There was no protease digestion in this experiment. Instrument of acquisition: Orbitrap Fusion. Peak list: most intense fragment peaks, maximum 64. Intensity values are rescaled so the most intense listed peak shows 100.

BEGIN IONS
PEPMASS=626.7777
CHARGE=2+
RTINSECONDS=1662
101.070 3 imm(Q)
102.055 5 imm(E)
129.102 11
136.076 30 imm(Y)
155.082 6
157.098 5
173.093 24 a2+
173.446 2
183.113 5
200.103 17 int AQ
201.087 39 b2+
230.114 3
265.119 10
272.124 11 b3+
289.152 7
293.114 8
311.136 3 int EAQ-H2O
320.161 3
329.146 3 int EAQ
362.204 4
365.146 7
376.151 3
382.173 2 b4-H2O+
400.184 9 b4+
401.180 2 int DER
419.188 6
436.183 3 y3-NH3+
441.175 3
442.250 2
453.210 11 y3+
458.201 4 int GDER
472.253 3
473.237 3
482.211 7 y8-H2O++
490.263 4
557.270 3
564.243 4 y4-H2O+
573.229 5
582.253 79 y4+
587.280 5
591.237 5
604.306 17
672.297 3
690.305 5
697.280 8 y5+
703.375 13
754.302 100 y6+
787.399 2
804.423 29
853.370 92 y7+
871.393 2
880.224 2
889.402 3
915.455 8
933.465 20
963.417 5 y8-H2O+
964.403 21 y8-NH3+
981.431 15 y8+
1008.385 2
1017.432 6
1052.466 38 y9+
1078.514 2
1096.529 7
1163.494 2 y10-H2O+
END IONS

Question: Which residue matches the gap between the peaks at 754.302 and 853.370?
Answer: The residue mass of valine (V) is 99.068, which matches the gap of 99.068.

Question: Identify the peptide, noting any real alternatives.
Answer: AEAQVGDERDY (almost certain, 99%)
Likely interfering peptide: GVYETVNQNTK [z=2] - 157.098 = b2+ | 320.161 = b3+ | 362.204 = y3+ | 490.263 = y4+ | 604.306 = y5+ | 703.375 = y6+ | 804.423 = y7+ | 933.465 = y8+ | 1096.529 = y9+